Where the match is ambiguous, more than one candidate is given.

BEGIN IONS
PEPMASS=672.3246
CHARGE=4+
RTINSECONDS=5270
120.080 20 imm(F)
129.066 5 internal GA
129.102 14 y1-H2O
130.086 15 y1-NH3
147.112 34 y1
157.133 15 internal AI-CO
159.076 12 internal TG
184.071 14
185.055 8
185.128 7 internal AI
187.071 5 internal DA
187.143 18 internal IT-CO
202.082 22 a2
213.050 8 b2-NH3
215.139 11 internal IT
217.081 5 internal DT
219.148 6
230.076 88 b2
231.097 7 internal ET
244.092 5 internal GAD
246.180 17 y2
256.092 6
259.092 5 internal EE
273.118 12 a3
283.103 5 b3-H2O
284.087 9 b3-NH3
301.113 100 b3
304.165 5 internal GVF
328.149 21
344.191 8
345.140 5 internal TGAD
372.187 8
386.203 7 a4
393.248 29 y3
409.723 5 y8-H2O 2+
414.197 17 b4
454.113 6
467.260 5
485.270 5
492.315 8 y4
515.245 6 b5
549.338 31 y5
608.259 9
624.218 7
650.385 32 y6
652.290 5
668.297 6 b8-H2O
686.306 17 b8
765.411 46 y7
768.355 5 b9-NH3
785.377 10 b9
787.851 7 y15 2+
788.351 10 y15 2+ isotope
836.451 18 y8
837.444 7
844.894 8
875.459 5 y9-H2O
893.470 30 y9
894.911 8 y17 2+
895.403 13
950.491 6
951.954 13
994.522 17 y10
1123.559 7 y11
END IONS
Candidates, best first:
1) NDAITGGGVLTINDAEETGADTGVFVK with a sodium ion in place of a proton (+21.982 Da); the site is not settled | 90%
Protein's organism: Nitrososphaera viennensis | Measured neutral mass: 2685.269 Da

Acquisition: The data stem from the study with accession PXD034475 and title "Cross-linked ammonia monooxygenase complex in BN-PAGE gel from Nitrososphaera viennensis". The sample was taken from Nitrososphaera viennensis EN76. The study investigates the subunit composition and structure of the archaeal ammonia monooxygenase (AMO) complex. This dataset holds the in-gel DSSO cross-linking of the AMO band cut from a blue-native PAGE gel of Nitrososphaera viennensis membrane extracts, one sample measured with and without FAIMS at several compensation voltages. Sample details: strain: EN76; material: membrane protein complex (ammonia monooxygenase band); treatment: DSSO cross-linking; medium: freshwater medium with ammonium chloride and pyruvate, continuous culture; extract: DDM membrane extract, BN-PAGE band 7. The digestion used trypsin. The instrument in this experiment was Q Exactive HF; ions were fragmented by HCD.